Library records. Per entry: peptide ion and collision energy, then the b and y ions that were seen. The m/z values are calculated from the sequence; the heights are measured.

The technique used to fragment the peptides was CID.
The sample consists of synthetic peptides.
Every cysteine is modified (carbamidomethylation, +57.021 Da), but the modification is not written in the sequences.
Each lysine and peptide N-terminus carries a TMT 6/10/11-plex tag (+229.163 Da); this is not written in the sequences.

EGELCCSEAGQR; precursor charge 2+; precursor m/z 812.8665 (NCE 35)
303.178 (200) <y2>
359.213 (3701) <b1>
360.199 (1100) <y3>
416.234 (1600) <b2>
431.236 (8100) <y4>
545.277 (9999) <b3>
560.279 (800) <y5>
647.311 (1899) <y6>
658.361 (4899) <b4>
818.392 (3100) <b5>
967.372 (4799) <y8>
978.422 (2800) <b6>
1065.454 (2099) <b7>
1080.456 (7797) <y9>
1194.497 (9599) <b8>
1209.499 (1000) <y10>
1265.534 (3899) <b9>
1266.520 (9301) <y11>
1322.555 (1700) <b10>
1450.614 (3200) <b11>

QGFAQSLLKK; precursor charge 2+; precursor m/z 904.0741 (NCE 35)
358.229 (600) <b1>
376.276 (800) <y1>
415.250 (500) <b2>
562.319 (1000) <b3>
587.900 (300) <y6²⁺>
623.418 (100) <y7²⁺>
633.356 (900) <b4>
696.953 (100) <y8²⁺>
716.440 (9999) <b9²⁺>
725.463 (1700) <y9²⁺>
733.534 (1700) <y2>
761.414 (1200) <b5>
846.618 (1200) <y3>
848.446 (800) <b6>
959.702 (600) <y4>
961.530 (700) <b7>
1046.734 (1600) <y5>
1074.615 (1000) <b8>
1174.792 (900) <y6>
1245.829 (1300) <y7>
1392.898 (200) <y8>
1431.872 (800) <b9>
1449.919 (1400) <y9>

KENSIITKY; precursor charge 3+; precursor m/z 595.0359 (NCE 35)
294.218 (577) <b1²⁺>
358.739 (3461) <b2²⁺>
415.760 (3846) <b3²⁺>
459.276 (9999) <b4²⁺>
477.297 (385) <y6²⁺>
515.818 (8842) <b5²⁺>
539.339 (2500) <y2>
572.361 (5769) <b6²⁺>
587.428 (385) <b1>
622.884 (2308) <b7²⁺>
640.387 (6923) <y3>
716.471 (385) <b2>
753.471 (7114) <y4>
830.514 (192) <b3>
866.555 (1538) <y5>
917.546 (192) <b4>
953.587 (962) <y6>
1030.630 (769) <b5>
1067.630 (962) <y7>
1143.714 (769) <b6>
1196.672 (385) <y8>
1244.761 (192) <b7>

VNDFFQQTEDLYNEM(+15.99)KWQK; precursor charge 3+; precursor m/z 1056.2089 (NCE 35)
376.276 (3332) <y1>
504.334 (1666) <y2>
558.308 (9999) <b3>
690.414 (3332) <y3>
705.377 (3332) <b4>
852.445 (3332) <b5>
857.474 (8334) <y9²⁺>
980.504 (3332) <b6>
1030.032 (5000) <y12²⁺>
1108.562 (3332) <b7>
1231.625 (1666) <y15²⁺>
1305.159 (8334) <y16²⁺>
1338.653 (1666) <b9>
1419.694 (3332) <y18²⁺>
1437.792 (3332) <y7>
1453.680 (6664) <b10>

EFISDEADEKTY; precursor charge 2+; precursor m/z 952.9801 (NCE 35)
359.213 (2900) <b1>
478.250 (1000) <y6²⁺>
506.281 (3601) <b2>
619.365 (2900) <b3>
640.387 (2900) <y3>
706.397 (1000) <b4>
769.429 (7597) <y4>
773.877 (300) <y11²⁺>
821.424 (9999) <b5>
884.456 (1100) <y5>
1021.504 (600) <b7>
1084.536 (4299) <y7>
1136.531 (4699) <b8>
1199.563 (700) <y8>
1265.573 (1000) <b9>
1286.595 (2300) <y9>
1399.679 (500) <y10>
1546.747 (300) <y11>

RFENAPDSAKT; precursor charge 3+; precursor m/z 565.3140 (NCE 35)
318.200 (200) <y4²⁺>
331.695 (700) <b3²⁺>
386.271 (100) <b1>
388.716 (1100) <b4²⁺>
424.240 (1700) <y6²⁺>
472.761 (600) <b6²⁺>
477.323 (900) <y2>
516.780 (1100) <y8²⁺>
530.275 (9999) <b7²⁺>
533.340 (100) <b2>
548.361 (500) <y3>
573.791 (600) <b8²⁺>
609.309 (500) <b9²⁺>
635.393 (4399) <y4>
662.382 (100) <b3>
750.419 (700) <y5>
776.425 (300) <b4>
787.938 (200) <b10²⁺>
847.462 (1999) <b5>
918.509 (200) <y7>
1032.552 (200) <y8>
1059.542 (200) <b7>

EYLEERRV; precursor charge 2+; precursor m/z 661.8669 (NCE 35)
274.187 (200) <y2>
359.213 (500) <b1>
430.288 (900) <y3>
482.764 (400) <y7²⁺>
522.276 (100) <b2>
525.277 (400) <b6²⁺>
559.331 (700) <y4>
603.327 (9999) <b7²⁺>
635.360 (300) <b3>
764.403 (1400) <b4>
893.445 (1899) <b5>
964.521 (500) <y7>
1049.547 (400) <b6>

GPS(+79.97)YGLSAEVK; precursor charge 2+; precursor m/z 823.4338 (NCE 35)
287.192 (1000) <b1>
376.276 (8100) <y1>
384.244 (200) <b2>
466.784 (100) <y7²⁺>
475.344 (3701) <y2>
551.243 (800) <b3>
604.387 (2099) <y3>
631.815 (500) <y9²⁺>
675.424 (3401) <y4>
680.342 (1100) <y10²⁺>
714.306 (1100) <b4>
762.456 (4799) <y5>
771.328 (1200) <b5>
875.540 (1899) <y6>
884.412 (2300) <b6>
932.561 (4899) <y7>
971.444 (400) <b7>
1042.481 (500) <b8>
1095.625 (9999) <y8>
1171.523 (1400) <b9>
1262.623 (600) <y9>
1270.592 (2700) <b10>
1359.676 (500) <y10>

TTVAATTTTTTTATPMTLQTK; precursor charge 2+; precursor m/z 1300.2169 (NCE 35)
376.276 (300) <y1>
432.266 (500) <b2>
477.323 (700) <y2>
531.334 (1200) <b3>
602.371 (1700) <b4>
605.382 (900) <y3>
673.408 (1700) <b5>
718.466 (600) <y4>
774.456 (1700) <b6>
812.445 (100) <y13²⁺>
819.514 (800) <y5>
875.504 (900) <b7>
913.493 (100) <y15²⁺>
950.554 (300) <y6>
964.016 (200) <y16²⁺>
976.551 (1100) <b8>
999.535 (100) <y17²⁺>
1047.607 (9999) <y7>
1077.599 (900) <b9>
1084.588 (300) <y19²⁺>
1135.112 (300) <y20²⁺>
1148.655 (4799) <y8>
1178.647 (900) <b10>
1219.692 (3000) <y9>
1279.694 (1000) <b11>
1320.740 (2400) <y10>
1380.742 (800) <b12>
1421.787 (2700) <y11>
1451.779 (1200) <b13>
1522.835 (2400) <y12>
1552.827 (4599) <b14>
1623.882 (2099) <y13>
1724.930 (1800) <y14>
1780.920 (300) <b16>
1825.978 (1700) <y15>
1881.968 (300) <b17>
1927.026 (1300) <y16>
1995.052 (300) <b18>
1998.063 (900) <y17>

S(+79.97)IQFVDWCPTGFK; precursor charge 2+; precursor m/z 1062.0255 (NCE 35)
376.276 (1100) <y1>
397.169 (300) <b1>
523.344 (400) <y2>
580.366 (1100) <y3>
638.311 (900) <b3>
681.413 (300) <y4>
778.466 (5200) <y5>
785.380 (1200) <b4>
884.448 (2400) <b5>
938.497 (3100) <y6>
999.475 (5600) <b6>
1124.576 (9999) <y7>
1185.554 (1000) <b7>
1239.603 (4199) <y8>
1338.671 (1800) <y9>
1345.585 (1200) <b8>
1485.740 (1500) <y10>
1613.798 (800) <y11>
1726.882 (600) <y12>
1747.775 (500) <b12>

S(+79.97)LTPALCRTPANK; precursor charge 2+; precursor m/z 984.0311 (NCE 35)
376.276 (6498) <y1>
397.169 (500) <b1>
458.282 (500) <y6²⁺>
490.319 (1500) <y2>
510.253 (200) <b2>
538.298 (100) <y7²⁺>
561.356 (400) <y3>
594.840 (500) <y8²⁺>
604.807 (300) <b8²⁺>
611.300 (200) <b3>
630.358 (300) <y9²⁺>
655.331 (300) <b9²⁺>
658.409 (3999) <y4>
678.885 (3200) <y10²⁺>
703.857 (300) <b10²⁺>
708.353 (300) <b4>
729.408 (700) <y11²⁺>
739.375 (600) <b11²⁺>
759.456 (800) <y5>
779.390 (1000) <b5>
785.951 (5497) <y12²⁺>
796.397 (9999) <b12²⁺>
892.474 (800) <b6>
915.557 (1000) <y6>
1052.505 (100) <b7>
1075.588 (2099) <y7>
1188.672 (1000) <y8>
1208.606 (600) <b8>
1259.709 (100) <y9>
1309.654 (500) <b9>
1356.762 (9301) <y10>
1457.810 (1400) <y11>
1477.744 (200) <b11>
1570.894 (600) <y12>
1591.786 (800) <b12>

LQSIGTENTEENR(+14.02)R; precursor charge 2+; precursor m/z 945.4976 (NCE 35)
343.254 (1500) <b1>
345.236 (300) <y2>
459.279 (1899) <y3>
466.731 (100) <y7²⁺>
471.313 (2700) <b2>
531.252 (300) <y8²⁺>
558.345 (3000) <b3>
588.321 (1800) <y4>
666.829 (400) <y11²⁺>
671.429 (3501) <b4>
710.345 (1000) <y12²⁺>
717.364 (300) <y5>
728.450 (1500) <b5>
774.374 (800) <y13²⁺>
818.411 (600) <y6>
829.498 (1700) <b6>
858.442 (9999) <b13²⁺>
932.454 (2199) <y7>
958.541 (4199) <b7>
1061.497 (300) <y8>
1072.584 (1700) <b8>
1162.545 (200) <y9>
1173.631 (900) <b9>
1219.566 (800) <y10>
1302.674 (4399) <b10>
1332.650 (300) <y11>
1419.682 (300) <y12>
1431.716 (3701) <b11>
1545.759 (1000) <b12>
1547.741 (600) <y13>
1715.876 (2600) <b13>